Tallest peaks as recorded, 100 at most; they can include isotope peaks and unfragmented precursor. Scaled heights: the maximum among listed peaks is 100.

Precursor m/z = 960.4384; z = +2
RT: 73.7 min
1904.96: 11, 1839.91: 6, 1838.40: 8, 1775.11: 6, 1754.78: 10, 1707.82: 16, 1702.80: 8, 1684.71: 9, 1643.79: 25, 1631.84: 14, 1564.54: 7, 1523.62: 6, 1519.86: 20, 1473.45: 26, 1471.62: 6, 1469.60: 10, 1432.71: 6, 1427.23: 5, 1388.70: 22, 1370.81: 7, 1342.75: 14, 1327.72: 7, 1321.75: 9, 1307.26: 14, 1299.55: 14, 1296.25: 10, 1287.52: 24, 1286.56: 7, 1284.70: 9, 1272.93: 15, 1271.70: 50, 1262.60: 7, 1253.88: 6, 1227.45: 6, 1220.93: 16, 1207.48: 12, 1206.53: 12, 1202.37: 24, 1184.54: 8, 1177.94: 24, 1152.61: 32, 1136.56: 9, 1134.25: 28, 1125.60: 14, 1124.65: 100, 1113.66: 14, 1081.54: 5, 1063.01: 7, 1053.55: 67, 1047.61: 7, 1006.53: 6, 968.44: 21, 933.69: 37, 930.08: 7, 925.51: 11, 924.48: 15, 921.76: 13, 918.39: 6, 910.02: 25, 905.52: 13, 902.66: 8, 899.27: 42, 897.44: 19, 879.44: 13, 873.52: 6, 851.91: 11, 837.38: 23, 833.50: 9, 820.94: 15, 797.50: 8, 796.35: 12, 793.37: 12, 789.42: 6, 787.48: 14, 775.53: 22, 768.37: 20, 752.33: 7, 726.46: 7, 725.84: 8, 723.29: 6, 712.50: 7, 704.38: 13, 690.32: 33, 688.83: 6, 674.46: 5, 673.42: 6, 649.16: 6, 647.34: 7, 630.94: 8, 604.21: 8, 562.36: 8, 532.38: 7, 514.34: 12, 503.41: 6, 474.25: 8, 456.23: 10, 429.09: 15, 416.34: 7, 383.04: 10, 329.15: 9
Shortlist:
* [Formyl]-LYGSEAFATDFQDSAAAK	60%
* LYGS[Formyl]EAFATDFQDSAAAK	30%
Too few site-determining ions to place the modification firmly.
From protein: Alpha-1-antichymotrypsin (SERPINA3, P01011)
Residues: 160-177
Assignments for the first candidate: 562.36 -> y6; 649.16 -> b6; 673.42 -> y7-NH3; 690.32 -> y7; 768.37 -> a7; 796.35 -> b7; 837.38 -> y8; 968.44 -> b9; 1053.55 -> y10; 1124.65 -> y11; 1125.60 -> y11 13C; 1271.70 -> y12; 1342.75 -> y13; 1471.62 -> y14; 1473.45 -> b13; 1631.84 -> b15; 1684.71 -> b16-H2O; 1702.80 -> b16

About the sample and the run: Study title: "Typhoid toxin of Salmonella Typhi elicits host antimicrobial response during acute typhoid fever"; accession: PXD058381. Taxonomy: Homo sapiens. Recorded for this sample: material: blood plasma, immunodepleted of 14 abundant proteins. The peptides result from digestion with trypsin. Peptides were fragmented with CID and the spectra were recorded on LTQ Orbitrap Elite. The fragment scans are low resolution (about ±0.5 m/z).